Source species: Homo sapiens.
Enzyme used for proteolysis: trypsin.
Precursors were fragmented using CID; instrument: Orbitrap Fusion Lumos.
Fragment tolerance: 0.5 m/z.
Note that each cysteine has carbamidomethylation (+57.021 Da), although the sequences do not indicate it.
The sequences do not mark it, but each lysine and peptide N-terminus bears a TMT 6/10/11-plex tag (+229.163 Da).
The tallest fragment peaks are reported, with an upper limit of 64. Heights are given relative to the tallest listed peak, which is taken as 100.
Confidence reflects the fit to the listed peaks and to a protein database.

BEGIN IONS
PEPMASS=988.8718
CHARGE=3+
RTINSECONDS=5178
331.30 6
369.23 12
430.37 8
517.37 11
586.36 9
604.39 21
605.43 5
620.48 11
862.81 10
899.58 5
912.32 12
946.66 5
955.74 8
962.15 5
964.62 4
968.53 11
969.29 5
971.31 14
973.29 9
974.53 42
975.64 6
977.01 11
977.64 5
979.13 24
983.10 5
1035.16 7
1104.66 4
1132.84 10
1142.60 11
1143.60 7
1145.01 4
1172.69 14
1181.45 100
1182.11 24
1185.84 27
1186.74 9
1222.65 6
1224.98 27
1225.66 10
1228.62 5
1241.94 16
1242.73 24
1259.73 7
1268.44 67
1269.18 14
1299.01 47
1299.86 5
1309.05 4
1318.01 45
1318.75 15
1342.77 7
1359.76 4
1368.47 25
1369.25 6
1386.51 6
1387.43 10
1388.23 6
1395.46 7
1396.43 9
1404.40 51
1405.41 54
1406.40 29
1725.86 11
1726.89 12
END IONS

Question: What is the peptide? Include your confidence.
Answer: TVSSPPTSPRPGSAATVSASTSNIIPPR - confident, 99%

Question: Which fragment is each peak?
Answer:
1181.45	y24²⁺
1268.44	y26²⁺
1299.01	b25²⁺
1318.01	y27²⁺
1185.84	b23²⁺
1224.98	y25²⁺
604.39	b4
1318.75	b11-H2O
1726.89	y18 13C
912.32	b17²⁺
369.23	y3
517.37	b3
1725.86	y18
620.48	b10²⁺
1142.60	y11
968.53	b8-H2O
1132.84	y23²⁺
862.81	b16²⁺
586.36	b4-H2O
430.37	b2
955.74	b18²⁺
1143.60	y11 13C
1342.77	y13
1222.65	b10-NH3
331.30	b1
946.66	b18-H2O²⁺
605.43	b4 13C
899.58	b7

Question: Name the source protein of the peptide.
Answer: Signal recognition particle subunit SRP72 (SRP72, O76094), residues 618 to 645.

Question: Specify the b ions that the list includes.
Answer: b1, b2, b3, b4, b7, b10, b16, b17, b18, b23 and b25.